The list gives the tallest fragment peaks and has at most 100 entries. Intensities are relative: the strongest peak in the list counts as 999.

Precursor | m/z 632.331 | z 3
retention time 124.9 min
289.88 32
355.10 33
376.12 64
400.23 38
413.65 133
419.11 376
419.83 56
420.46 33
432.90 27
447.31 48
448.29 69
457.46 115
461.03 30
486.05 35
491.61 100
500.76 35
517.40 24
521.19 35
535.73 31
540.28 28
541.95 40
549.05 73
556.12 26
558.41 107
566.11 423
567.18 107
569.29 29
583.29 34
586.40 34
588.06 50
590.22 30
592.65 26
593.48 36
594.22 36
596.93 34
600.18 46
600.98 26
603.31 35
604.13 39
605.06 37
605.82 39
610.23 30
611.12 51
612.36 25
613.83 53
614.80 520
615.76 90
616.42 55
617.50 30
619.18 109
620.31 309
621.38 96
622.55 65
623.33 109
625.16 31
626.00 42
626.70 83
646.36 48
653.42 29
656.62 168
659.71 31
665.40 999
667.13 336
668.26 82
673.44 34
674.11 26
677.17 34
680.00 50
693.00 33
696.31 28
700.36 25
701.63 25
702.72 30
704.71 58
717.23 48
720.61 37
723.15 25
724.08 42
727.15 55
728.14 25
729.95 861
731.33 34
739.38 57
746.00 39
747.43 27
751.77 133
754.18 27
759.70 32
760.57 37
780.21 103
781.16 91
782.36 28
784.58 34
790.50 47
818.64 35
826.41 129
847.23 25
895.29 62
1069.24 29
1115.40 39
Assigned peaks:
- y3, 419.11
- y4, 566.11
- y5, 667.13
- y6, 780.21
- y7, 895.29
- y11(2+), 620.31
- b3, 569.29
- b6, 826.41
- b6(2+), 413.65
- b7(2+), 457.46
- b9, 1115.40
- b9(2+), 558.41
- b10(2+), 614.80
- b11(2+), 665.40
- b12-H2O(2+), 729.95
- y8(2+) or b8-H2O(2+), 491.61
- y4 13C, 567.18
- y5 13C, 668.26
Sequences that fit:
1) (+229.16)-EPISAVSSDITFPM(+15.99)R | 99%
Modifications: a TMT 6/10/11-plex tag on the N-terminus and oxidation on M14
Elemental formula: C80[13C]4H136N19[15N]O27S
Monoisotopic mass: 1893.9709 Da
Intensity explained: 57%
Backbone bonds with an ion: 9 of 14
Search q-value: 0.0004
Protein: Adhesion G protein-coupled receptor B2 (Adgrb2, Q8CGM1)
Location: 720-734
Organism: Mus musculus
Neutral mass: 1893.971 Da
Residues the ladder does not order: E1-I3, A5-V6, P13-R15

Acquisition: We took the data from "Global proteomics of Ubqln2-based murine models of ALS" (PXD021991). Species in the dataset: Homo sapiens and Mus musculus. Experimental condition: material: hippocampus; tmt channels: Ubqln2 knockout and wild type littermates mixed; method: TMT10-plex SPS-MS3, Orbitrap Fusion; fraction: 5. The proteins underwent trypsin digestion. Fragmentation was done with CID. Fragments were measured at unit resolution, so match them within 0.5 m/z.